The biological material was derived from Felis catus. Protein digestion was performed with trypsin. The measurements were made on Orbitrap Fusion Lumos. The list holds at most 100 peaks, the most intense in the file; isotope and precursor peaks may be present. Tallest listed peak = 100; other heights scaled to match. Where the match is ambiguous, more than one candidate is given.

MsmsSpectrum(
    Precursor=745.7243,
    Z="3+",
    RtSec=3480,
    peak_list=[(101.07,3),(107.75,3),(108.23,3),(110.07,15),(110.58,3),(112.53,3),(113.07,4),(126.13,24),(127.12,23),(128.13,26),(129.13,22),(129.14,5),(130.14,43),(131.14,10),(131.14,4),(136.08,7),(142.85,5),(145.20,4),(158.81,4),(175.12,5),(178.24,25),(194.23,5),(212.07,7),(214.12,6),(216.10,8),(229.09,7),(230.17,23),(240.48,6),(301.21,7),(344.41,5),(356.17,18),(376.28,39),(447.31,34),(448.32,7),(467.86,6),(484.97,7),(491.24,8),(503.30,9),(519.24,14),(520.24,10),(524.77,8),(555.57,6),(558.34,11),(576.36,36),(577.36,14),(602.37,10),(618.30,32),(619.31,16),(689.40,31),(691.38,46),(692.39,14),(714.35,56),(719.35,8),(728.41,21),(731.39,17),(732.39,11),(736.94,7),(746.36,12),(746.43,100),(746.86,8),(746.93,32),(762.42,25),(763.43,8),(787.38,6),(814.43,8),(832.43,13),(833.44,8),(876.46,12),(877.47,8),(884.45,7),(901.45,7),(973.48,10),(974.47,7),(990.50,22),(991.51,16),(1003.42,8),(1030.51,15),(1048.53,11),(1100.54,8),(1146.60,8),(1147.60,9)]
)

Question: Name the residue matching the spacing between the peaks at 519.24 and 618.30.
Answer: The match is valine (V): gap 99.06, residue mass 99.07.

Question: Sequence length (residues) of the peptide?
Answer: A total of 18 residues.

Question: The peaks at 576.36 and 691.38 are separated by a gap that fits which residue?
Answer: A gap of 115.02 fits aspartate (D), residue mass 115.03.

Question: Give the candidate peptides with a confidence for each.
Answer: FAHYVITSQVVNNADEAK[TMT6plex] 0.99

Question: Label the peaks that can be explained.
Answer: 376.28 y1 +K[TMT6plex]; 447.31 y2 +A; 576.36 y3 +E; 691.38 y4 +D; 762.42 y5 +A; 876.46 y6 +N; 990.50 y7 +N; 356.17 b3 +FAH; 519.24 b4 +Y; 618.30 b5 +V; 731.39 b6 +I; 832.43 b7 +T; 1146.60 b10 +SQV; 558.34 y3-H2O; 973.48 y7-NH3; 814.43 b7-H2O; 901.45 b8-H2O; 491.24 a4; 214.12 internal VN; 216.10 internal SQ; 229.09 internal NN; 101.07 imm Q; 110.07 imm H; 136.08 imm Y; 230.17 whole tag; 126.13 tag reporter; 127.12 tag reporter; 128.13 tag reporter; 129.13 tag reporter; 129.14 tag reporter; 130.14 tag reporter; 131.14 tag reporter; 131.14 tag reporter; 448.32 y2 isotope; 520.24 b4 isotope; 577.36 y3 isotope; 619.31 b5 isotope; 692.39 y4 isotope; 732.39 b6 isotope; 763.43 y5 isotope; 833.44 b7 isotope; 877.47 y6 isotope; 991.51 y7 isotope; 1147.60 b10 isotope

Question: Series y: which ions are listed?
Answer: y1, y2, y3, y4, y5, y6 and y7.

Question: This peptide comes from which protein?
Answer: Inter-alpha-trypsin inhibitor heavy chain H1 (ITIH1, A0ABI8AD18), residues 65 to 82.